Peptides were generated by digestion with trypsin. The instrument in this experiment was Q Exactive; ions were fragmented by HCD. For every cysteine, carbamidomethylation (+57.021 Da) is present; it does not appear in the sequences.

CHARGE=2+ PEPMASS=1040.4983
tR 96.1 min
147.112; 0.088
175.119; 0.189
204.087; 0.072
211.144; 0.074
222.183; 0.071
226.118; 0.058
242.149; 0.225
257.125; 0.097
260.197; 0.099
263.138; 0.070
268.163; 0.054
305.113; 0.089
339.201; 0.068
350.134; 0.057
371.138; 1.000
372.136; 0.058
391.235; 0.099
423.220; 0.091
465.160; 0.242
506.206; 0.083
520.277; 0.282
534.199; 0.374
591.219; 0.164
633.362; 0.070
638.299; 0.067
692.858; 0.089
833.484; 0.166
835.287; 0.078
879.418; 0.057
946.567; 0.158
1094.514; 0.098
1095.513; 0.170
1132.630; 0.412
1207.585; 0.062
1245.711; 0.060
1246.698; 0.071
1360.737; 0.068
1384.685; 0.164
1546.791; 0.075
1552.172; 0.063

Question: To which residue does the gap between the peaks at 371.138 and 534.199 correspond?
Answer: Delta = 163.061; match: tyrosine (Y) (residue mass 163.063).

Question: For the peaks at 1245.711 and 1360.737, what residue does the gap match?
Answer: Subtraction gives 115.026, which matches the residue mass of aspartate (D) (115.027).

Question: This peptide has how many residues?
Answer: It has 18 residues.

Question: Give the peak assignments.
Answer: y1 +K = 147.112, y2 +L = 260.197, y3 +M = 391.235, y4 +E = 520.277, y5 +I = 633.362, y7 +SL = 833.484, y8 +L = 946.567, y10 +GE = 1132.630, y11 +L = 1245.711, y12 +D = 1360.737, y14 +GE = 1546.791, b3 +(pyro)-QMQ = 371.138, b4 +Y = 534.199, b5 +G = 591.219, b7 +ED = 835.287, a4 = 506.206, int YGE = 350.134, int YGED = 465.160

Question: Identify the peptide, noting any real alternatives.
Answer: (pyro)-QMQYGEDLGELSLIEMLK (confident, 99%)

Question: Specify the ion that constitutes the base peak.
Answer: m/z 371.138 is b3: the first 3 residues (QMQ), charge 1+.

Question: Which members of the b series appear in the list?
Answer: b3, b4, b5 and b7.

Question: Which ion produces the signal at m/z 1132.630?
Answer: Identity of m/z 1132.630: y10 - the last 10 residues (GELSLIEMLK), charge 1+.